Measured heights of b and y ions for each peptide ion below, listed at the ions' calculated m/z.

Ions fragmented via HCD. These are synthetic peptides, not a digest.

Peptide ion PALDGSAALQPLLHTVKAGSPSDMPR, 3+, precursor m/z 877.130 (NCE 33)
169.097 999 b2
175.119 108 y1
272.172 114 y2
282.181 224 b3
397.208 407 b4
403.212 472 y3
523.258 80 y10^2
541.262 64 b6
612.299 89 b7
683.336 172 b8
691.846 165 y13^2
692.883 56 b14^2
702.324 127 y6
748.388 62 y14^2
789.356 75 y7
796.420 54 b9
846.377 292 y8
853.456 746 y16^2
917.415 395 y9
924.479 100 b10
974.028 312 y18^2
1009.546 334 y19^2
1045.065 221 y20^2
1045.510 491 y10
1088.581 118 y21^2
1117.092 275 y22^2
1144.578 251 y11
1174.605 317 y23^2
1231.147 168 y24^2
1245.626 297 y12
1266.666 117 y25^2
1382.685 228 y13
1495.769 116 y14
1705.905 204 y16

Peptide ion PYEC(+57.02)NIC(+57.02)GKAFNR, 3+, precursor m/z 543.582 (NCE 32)
175.119 409 y1
261.123 210 b2
289.162 93 y2
390.166 110 b3
426.711 169 y7^2
436.230 205 y3
483.253 82 y8^2
507.267 582 y4
540.274 124 y9^2
550.197 53 b4
620.290 478 y10^2
635.362 67 y5
664.240 181 b5
684.811 858 y11^2
692.384 450 y6
766.343 999 y12^2
777.324 86 b6
852.414 810 y7
965.499 142 y8
1079.542 183 y9
1239.572 70 y10

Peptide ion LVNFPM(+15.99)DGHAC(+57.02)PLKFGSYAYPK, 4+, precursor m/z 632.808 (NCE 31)
147.113 546 y1
213.160 444 b2
244.166 999 y2
327.203 219 b3
407.229 135 y3
478.266 50 y4
530.777 79 y9^2
635.845 81 y11^2
653.303 42 y17^3
685.654 537 y18^3
728.361 87 y6
734.676 74 y19^3
819.909 44 y14^2
848.419 84 y15^2
905.933 83 y16^2
932.451 291 y8
979.450 72 y17^2
1027.977 263 y18^2
1060.546 99 y9
1270.683 83 y11

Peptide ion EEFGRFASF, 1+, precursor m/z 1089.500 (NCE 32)
259.092 176 b2
471.224 102 y4
619.283 511 b5
627.325 138 y5
684.346 237 y6
831.415 999 y7
924.421 413 b8
960.457 464 y8

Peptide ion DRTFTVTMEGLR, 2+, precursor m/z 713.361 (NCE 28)
175.119 103 y1
272.135 49 b2
345.224 144 y3
373.183 17 b3
474.267 12 y4
520.251 10 b4
605.308 25 y5
621.299 11 b5
655.848 999 y11^2
706.355 85 y6
720.367 25 b6
805.424 47 y7
821.415 18 b7
906.471 67 y8
952.456 20 b8
1053.540 73 y9
1081.498 111 b9
1138.520 44 b10
1154.587 107 y10
1251.604 49 b11

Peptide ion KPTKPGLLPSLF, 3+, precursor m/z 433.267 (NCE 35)
166.086 999 y1
226.155 52 b2
279.170 40 y2
327.203 45 b3
361.732 22 b7^2
418.274 135 b8^2
455.298 33 b4
466.800 40 b9^2
510.316 153 b10^2
552.350 4 b5
566.858 14 b11^2
689.423 9 y6
722.456 40 b7
835.540 109 b8
932.593 4 b9
1019.625 36 b10

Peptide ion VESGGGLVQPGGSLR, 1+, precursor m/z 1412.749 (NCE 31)
175.119 339 y1
586.331 515 y6
600.299 305 b7
699.367 181 b8
714.389 221 y7
827.426 247 b9
1097.606 153 y12
1184.638 999 y13

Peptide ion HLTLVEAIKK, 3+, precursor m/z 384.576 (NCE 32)
147.113 387 y1
230.168 90 y4^2
251.150 985 b2
275.208 729 y2
344.224 73 y6^2
352.198 868 b3
388.292 222 y3
459.329 541 y4
465.282 999 b4
564.350 284 b5
588.372 701 y5
687.440 98 y6

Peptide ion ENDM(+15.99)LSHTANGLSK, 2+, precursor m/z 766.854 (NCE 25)
147.113 274 y1
234.145 968 y2
404.250 306 y4
506.155 232 b4
518.293 244 y5
587.798 720 y11^2
589.330 452 y6
645.311 473 y12^2
690.378 534 y7
702.333 617 y13^2
827.437 605 y8
843.330 242 b7
914.469 999 y9
944.378 191 b8
1186.479 304 b11
1299.563 593 b12
1386.595 228 b13

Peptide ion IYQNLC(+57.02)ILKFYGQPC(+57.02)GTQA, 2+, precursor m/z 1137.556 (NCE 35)
218.114 167 y2
277.155 169 b2
319.161 34 y3
376.183 43 y4
405.213 194 b3
519.256 320 b4
536.213 83 y5
632.340 226 b5
633.266 999 y6
685.332 43 y12^2
792.371 130 b6
905.455 79 b7
978.479 19 b16^2
1018.539 35 b8
1256.573 42 y11
1293.702 46 b10

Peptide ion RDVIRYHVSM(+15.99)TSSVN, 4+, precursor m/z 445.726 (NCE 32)
133.061 999 y1
320.698 53 b5^2
347.198 34 b8^3
376.209 131 b9^3
425.221 128 b10^3
470.759 214 b7^2
520.293 165 b8^2
563.809 176 b9^2
637.327 229 b10^2
687.851 87 b11^2
731.367 98 b12^2
774.883 75 b13^2